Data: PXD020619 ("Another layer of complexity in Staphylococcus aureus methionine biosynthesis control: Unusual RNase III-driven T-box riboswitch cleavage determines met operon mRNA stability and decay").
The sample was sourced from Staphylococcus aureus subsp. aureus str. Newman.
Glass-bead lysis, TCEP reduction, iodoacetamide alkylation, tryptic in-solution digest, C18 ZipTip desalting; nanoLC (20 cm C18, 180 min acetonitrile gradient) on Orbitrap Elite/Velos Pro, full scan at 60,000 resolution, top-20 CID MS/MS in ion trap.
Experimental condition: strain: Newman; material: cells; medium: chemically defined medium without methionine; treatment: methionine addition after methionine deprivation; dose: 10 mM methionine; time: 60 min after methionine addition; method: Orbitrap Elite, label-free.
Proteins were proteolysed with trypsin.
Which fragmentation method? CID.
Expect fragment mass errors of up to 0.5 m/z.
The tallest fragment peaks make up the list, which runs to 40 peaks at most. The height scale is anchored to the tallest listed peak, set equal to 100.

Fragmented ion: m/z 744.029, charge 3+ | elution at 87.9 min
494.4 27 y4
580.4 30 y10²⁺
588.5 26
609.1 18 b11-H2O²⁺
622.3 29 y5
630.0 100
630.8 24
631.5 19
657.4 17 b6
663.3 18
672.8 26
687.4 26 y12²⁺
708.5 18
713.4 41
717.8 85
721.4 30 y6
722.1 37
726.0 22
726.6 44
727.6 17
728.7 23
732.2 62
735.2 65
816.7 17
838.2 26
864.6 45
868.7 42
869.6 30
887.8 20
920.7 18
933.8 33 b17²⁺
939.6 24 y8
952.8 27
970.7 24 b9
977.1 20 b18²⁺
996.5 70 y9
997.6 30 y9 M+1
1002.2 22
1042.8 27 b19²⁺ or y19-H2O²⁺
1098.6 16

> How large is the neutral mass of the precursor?
2229.065 Da = 3 × (m/z − 1.00728).

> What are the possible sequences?
KEGNDISIITYGAM(ox)VQESMK
Chance of being right: 0.99